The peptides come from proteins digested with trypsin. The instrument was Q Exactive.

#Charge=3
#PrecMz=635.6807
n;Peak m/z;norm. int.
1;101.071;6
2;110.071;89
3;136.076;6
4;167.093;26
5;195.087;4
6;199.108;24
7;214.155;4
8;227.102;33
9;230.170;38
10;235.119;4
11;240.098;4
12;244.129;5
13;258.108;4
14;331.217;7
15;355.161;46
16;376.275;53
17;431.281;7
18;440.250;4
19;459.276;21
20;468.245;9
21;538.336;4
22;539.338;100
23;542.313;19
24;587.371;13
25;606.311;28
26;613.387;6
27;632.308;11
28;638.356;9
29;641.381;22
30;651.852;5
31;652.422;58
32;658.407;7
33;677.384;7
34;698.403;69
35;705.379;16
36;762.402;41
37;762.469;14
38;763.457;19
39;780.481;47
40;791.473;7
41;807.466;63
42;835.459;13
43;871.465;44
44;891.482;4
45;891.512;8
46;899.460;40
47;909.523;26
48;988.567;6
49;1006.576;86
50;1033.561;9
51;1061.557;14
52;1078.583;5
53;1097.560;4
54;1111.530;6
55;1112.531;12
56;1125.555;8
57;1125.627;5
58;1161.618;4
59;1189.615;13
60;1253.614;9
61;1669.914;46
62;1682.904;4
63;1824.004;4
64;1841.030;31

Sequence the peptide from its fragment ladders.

For the precursor at m/z 635.6807 in charge state 3+, the neutral mass is 1904.020 Da.

The y series is read from the C-terminus and starts from water plus a proton (19.018):
y1 376.275: +357.257 = K(+229.16)
y2 539.338: +163.063 = Y
y3 652.422: +113.084 = L/I
y4 780.481: +128.059 = Q
y5 909.523: +129.042 = E
y6 1006.576: +97.053 = P
From the final y ion to the whole peptide (MH+): 898.45 = a gap of unknown composition

b series, read from the N-terminus, starting from a proton (1.007):
b1 331.217: +330.210 = T with the terminal +229.16
b2 459.276: +128.059 = Q
b3 606.311: +147.035 = M(+15.99)
b4 705.379: +99.068 = V
b5 762.402: +57.023 = G
b6 899.460: +137.058 = H
b8 1125.555: +226.095 = possibly E + P (order not shown)
b9 1253.614: +128.059 = Q
Taking water and the last b ion from MH+ leaves 633.40 = a gap of unknown composition

We match the spectrum to [+229.1629]-TQM[+15.9949]VGHPEQLYK[+229.1629], calculated mass 1904.023 Da. Note that the steps do not separate L from I.

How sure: secure, 99%
What each peak is:
101.071 imm(Q)
110.071 imm(H)
136.076 imm(Y)
167.093 internal GH-CO
195.087 internal GH
199.108 internal PE-CO
227.102 internal PE
230.170 intact tag
235.119 internal HP
240.098 internal EQ-H2O
258.108 internal EQ
331.217 b1
355.161 internal PEQ
376.275 y1
431.281 a2
459.276 b2
468.245 internal PEQL
539.338 y2
542.313 b3-CH4SO
606.311 b3
641.381 b4-CH4SO
652.422 y3
677.384 a4
698.403 b5-CH4SO
705.379 b4
762.402 b5
762.469 y4-H2O
763.457 y4-NH3
780.481 y4
835.459 b6-CH4SO
871.465 a6
891.512 y5-H2O
899.460 b6
909.523 y5
988.567 y6-H2O
1006.576 y6
1061.557 b8-CH4SO
1097.560 a8
1125.555 b8
1125.627 y7-H2O
1189.615 b9-CH4SO
1253.614 b9